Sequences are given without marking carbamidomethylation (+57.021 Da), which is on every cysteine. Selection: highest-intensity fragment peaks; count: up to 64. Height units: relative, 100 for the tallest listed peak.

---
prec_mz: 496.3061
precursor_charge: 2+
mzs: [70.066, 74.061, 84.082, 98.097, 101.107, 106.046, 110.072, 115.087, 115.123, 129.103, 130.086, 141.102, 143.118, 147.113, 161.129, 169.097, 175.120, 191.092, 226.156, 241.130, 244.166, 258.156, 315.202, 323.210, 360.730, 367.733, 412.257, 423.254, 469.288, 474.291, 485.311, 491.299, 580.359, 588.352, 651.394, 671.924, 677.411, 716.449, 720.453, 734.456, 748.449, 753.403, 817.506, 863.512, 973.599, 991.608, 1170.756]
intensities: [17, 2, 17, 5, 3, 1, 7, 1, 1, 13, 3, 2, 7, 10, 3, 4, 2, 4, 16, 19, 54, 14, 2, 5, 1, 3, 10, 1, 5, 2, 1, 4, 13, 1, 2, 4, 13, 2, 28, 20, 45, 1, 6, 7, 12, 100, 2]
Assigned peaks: 70.066 (immonium P) | 74.061 (a1+) | 84.082 (immonium K-NH3) | 101.107 (immonium K) | 129.103 (y1-H2O+) | 130.086 (y1-NH3+) | 141.102 (internal-PA-CO) | 147.113 (y1+) | 169.097 (internal-PA) | 226.156 (y2-H2O+) | 241.130 (b2-NH3+) | 244.166 (y2+) | 258.156 (b2+) | 315.202 (y3+) | 323.210 (internal-PPK) | 367.733 (y7++) | 412.257 (y4+) | 423.254 (b8++) | 491.299 (internal-PPKPA) | 580.359 (b5+) | 588.352 (internal-PPKPAP) | 677.411 (b6+) | 720.453 (a7+) | 734.456 (y7+) | 748.449 (b7+) | 991.608 (precursor+)
Interpretation: TRPPKPAPK
Posterior probability: 99%
Modified residues: none
Formula: C45H78N14O11
Mass error: +0.2 ppm
Cleavages seen: 5 of 8
Protein match: PAC2 family protein (SRIMR7_33250, A0ABY3ZC89)
Residues the ladder does not order: T1-R2, P3-K5

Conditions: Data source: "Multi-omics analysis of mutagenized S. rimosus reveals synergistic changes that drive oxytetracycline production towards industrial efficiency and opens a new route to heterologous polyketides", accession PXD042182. Organism(s): Streptomyces rimosus subsp. rimosus. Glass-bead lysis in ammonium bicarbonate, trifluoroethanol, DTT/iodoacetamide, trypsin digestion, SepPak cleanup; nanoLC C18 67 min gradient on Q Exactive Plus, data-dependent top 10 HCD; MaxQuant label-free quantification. The digestion used trypsin. Charge deconvolution was applied to those fragments whose charge was readable.